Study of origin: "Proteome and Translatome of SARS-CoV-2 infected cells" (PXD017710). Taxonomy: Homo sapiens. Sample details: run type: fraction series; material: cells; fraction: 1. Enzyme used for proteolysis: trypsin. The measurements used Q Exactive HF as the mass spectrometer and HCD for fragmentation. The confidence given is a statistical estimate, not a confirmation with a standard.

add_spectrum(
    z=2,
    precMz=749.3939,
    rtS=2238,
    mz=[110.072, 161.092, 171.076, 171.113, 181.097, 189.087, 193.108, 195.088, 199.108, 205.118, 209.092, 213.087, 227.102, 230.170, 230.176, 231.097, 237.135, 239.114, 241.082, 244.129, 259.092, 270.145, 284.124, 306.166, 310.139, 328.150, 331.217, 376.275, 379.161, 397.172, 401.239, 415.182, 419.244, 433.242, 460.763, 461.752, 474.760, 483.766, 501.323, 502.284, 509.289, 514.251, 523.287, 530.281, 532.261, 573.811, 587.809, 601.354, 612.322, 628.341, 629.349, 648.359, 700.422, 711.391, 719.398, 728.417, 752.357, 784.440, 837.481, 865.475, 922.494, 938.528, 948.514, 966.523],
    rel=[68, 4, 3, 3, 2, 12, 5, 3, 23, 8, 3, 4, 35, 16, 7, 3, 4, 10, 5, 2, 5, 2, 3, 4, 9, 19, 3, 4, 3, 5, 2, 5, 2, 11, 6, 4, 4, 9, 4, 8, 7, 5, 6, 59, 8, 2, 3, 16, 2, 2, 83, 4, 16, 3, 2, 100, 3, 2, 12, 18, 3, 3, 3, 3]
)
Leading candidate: (tmt)-NGEVVHTPETSV
Certainty: 99%
Modified residues: a TMT 6/10/11-plex tag on the N-terminus
Molecular formula: C61[13C]4H105N16[15N]O23
Calculated mass: 1496.7674 Da
Backbone bonds with an ion: 8 of 11
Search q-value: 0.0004
Precursor neutral mass: 1496.773 Da
Fragment annotation: 110.072 -> imm. H; 161.092 -> internal TS-CO; 171.076 -> internal TS-H2O; 171.113 -> internal TP-CO; 181.097 -> internal TP-H2O; 189.087 -> internal TS; 199.108 -> internal TP; 205.118 -> y2; 209.092 -> internal PE-H2O; 213.087 -> internal ET-H2O; 227.102 -> internal PE; 230.170 -> cleaved tag; 231.097 -> internal ET; 237.135 -> internal VH; 239.114 -> internal HT; 306.166 -> y3; 310.139 -> internal TPE-H2O; 328.150 -> internal TPE; 401.239 -> b2; 415.182 -> internal PETS; 433.242 -> b6(2+); 474.760 -> b7-H2O(2+); 483.766 -> b7(2+); 502.284 -> a3; 514.251 -> y5-H2O; 523.287 -> b8-H2O(2+); 530.281 -> b3; 532.261 -> y5; 587.809 -> b9-H2O(2+); 601.354 -> a4; 612.322 -> b4-NH3; 629.349 -> b4; 700.422 -> a5; 711.391 -> b5-NH3; 728.417 -> b5; 752.357 -> y7-H2O; 837.481 -> a6; 865.475 -> b6; 938.528 -> a7; 948.514 -> b7-H2O; 966.523 -> b7